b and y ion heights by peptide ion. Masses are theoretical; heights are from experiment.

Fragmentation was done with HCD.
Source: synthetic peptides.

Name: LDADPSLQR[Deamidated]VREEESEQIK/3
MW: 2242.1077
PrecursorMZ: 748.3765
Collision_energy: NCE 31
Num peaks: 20
147.1128 4 y1
229.1183 46 b2
260.1969 4 y2
300.1554 11 b3
388.2554 2 y3
415.1823 20 b4
574.2831 4 y9²⁺
604.3301 3 y5
623.8173 4 y10²⁺
702.3599 5 y11²⁺
712.3512 1 b7
733.3727 1 y6
766.3892 9 y12²⁺
822.9312 6 y13²⁺
866.4472 12 y14²⁺
914.9736 100 y15²⁺
972.4871 11 y16²⁺
1008.0056 17 y17²⁺
1065.5192 11 y18²⁺
1147.5590 1 y9

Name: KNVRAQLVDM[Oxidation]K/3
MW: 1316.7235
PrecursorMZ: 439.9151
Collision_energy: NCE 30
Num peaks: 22
147.1128 20 y1
243.1452 2 b2
249.6610 1 b4²⁺
254.6254 1 y4²⁺
294.1482 100 y2
342.2136 2 b3
349.2088 9 b6²⁺
405.7509 20 b7²⁺
409.1751 13 y3
455.2851 14 b8²⁺
488.7658 6 y8²⁺
498.3147 2 b4
508.2436 10 y4
512.7985 87 b9²⁺
538.3000 20 y9²⁺
586.3162 6 b10²⁺
595.3215 77 y10²⁺
621.3276 4 y5
697.4104 6 b6
810.4944 6 b7
909.5629 2 b8
1024.5898 2 b9

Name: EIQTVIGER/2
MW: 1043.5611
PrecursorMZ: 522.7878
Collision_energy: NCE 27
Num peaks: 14
175.1190 6 y1
243.1339 13 b2
287.1714 1 y5²⁺
304.1616 3 y2
361.1830 67 y3
371.1925 8 b3
401.7245 11 y7²⁺
458.2665 2 y8²⁺
472.2402 4 b4
474.2671 100 y4
571.3086 2 b5
573.3355 36 y5
674.3832 73 y6
802.4418 51 y7

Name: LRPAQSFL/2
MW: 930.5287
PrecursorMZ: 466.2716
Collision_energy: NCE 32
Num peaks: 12
132.1019 38 y1
270.1924 30 b2
279.1703 21 y2
283.6741 12 b5²⁺
327.1901 16 b6²⁺
400.7243 3 b7²⁺
438.2823 16 b4
566.3409 51 b5
653.3729 100 b6
662.3508 4 y6
800.4413 37 b7
818.4519 3 y7

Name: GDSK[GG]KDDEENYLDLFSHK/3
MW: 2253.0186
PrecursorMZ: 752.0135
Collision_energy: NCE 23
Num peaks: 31
147.1128 9 y1
284.1717 9 y2
371.2037 18 y3
373.6952 4 y6²⁺
430.2372 6 y7²⁺
495.2122 5 b8²⁺
511.7689 15 y8²⁺
518.2722 26 y4
559.7335 20 b9²⁺
568.7904 25 y9²⁺
616.7549 40 b10²⁺
630.3206 5 b5
631.3562 32 y5
633.3117 11 y10²⁺
697.8329 8 y11²⁺
698.2866 100 b11²⁺
754.8286 54 b12²⁺
812.3421 38 b13²⁺
812.8599 36 y13²⁺
859.4672 100 y7
868.8841 20 b14²⁺
876.9074 17 y14²⁺
942.4183 16 b15²⁺
985.9343 4 b16²⁺
989.4171 10 b8
1022.5306 30 y8
1041.4923 6 y16²⁺
1054.4637 11 b17²⁺
1118.4596 14 b9
1136.5735 17 y9
1232.5026 10 b10

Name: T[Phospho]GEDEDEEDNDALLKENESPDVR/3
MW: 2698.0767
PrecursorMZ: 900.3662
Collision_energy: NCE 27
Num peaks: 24
175.1190 6 y1
239.0428 7 b2
274.1874 86 y2
368.0854 14 b3
486.2671 16 y4
537.2647 30 y9²⁺
573.2991 19 y5
593.8068 15 y10²⁺
650.3488 17 y11²⁺
685.8674 18 y12²⁺
702.3417 7 y6
743.3808 16 y13²⁺
800.4023 26 y14²⁺
816.3846 18 y7
857.9158 45 y15²⁺
922.4371 66 y16²⁺
945.4272 32 y8
986.9584 56 y17²⁺
1044.4718 79 y18²⁺
1073.5222 10 y9
1108.9932 57 y19²⁺
1166.5066 100 y20²⁺
1186.6062 14 y10
1259.5386 33 y22²⁺

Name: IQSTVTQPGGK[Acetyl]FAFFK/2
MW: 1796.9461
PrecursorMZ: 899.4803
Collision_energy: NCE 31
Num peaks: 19
147.1128 8 y1
242.1499 36 b2
294.1812 10 y2
329.1819 9 b3
430.2296 3 b4
441.2496 6 y3
512.2867 11 y4
630.3457 2 b6
659.3552 10 y5
829.4607 6 y6
886.4822 5 y7
912.4785 2 b9
943.5036 7 y8
1040.5564 100 y9
1168.6150 2 y10
1269.6626 24 y11
1368.7311 3 y12
1469.7787 3 y13
1556.8108 7 y14